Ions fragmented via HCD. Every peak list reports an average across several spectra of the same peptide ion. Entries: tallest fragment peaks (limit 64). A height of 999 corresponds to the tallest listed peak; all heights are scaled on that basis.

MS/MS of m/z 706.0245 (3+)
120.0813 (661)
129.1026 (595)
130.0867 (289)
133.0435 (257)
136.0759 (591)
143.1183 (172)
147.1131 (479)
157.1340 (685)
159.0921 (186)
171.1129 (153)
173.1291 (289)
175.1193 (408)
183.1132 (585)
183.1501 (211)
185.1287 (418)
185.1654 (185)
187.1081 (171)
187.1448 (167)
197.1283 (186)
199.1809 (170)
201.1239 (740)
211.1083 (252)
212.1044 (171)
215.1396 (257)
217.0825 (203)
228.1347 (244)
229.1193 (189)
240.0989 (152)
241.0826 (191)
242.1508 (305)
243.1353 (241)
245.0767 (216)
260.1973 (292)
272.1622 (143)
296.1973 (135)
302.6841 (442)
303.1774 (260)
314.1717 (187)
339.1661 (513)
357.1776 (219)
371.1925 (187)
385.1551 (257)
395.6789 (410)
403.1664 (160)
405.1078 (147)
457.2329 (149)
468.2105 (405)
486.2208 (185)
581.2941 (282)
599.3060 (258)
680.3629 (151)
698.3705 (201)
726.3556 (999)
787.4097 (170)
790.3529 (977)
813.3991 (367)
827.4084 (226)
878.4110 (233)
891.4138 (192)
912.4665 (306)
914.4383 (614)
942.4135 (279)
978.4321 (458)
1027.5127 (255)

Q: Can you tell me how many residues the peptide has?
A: 18 amino acid residues.

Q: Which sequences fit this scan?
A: EVQELVDVLLSTPNM(+15.99)EQR (almost certain, 99%)

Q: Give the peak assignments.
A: y1 = 175.1193, a2 = 201.1239, b2-H2O = 211.1083, b2 = 229.1193, y2 = 303.1774, VDV internal = 314.1717, b3-H2O = 339.1661, b3 = 357.1776, QEL internal = 371.1925, y6++ = 395.6789, ELVD internal = 457.2329, b4-H2O = 468.2105, b4 = 486.2208, b5-H2O = 581.2941, b5 = 599.3060, b6-H2O = 680.3629, b6 = 698.3705, y6-CH4SO = 726.3556, y6 = 790.3529, b7 = 813.3991, y7-CH4SO = 827.4084, y7 = 891.4138, b8 = 912.4665, y8-CH4SO = 914.4383, y8 = 978.4321, y9-CH4SO = 1027.5127

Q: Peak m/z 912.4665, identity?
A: m/z 912.4665 = b8; the first 8 residues (EVQELVDV), charge 1+.

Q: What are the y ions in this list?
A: y1, y2, y6, y7 and y8.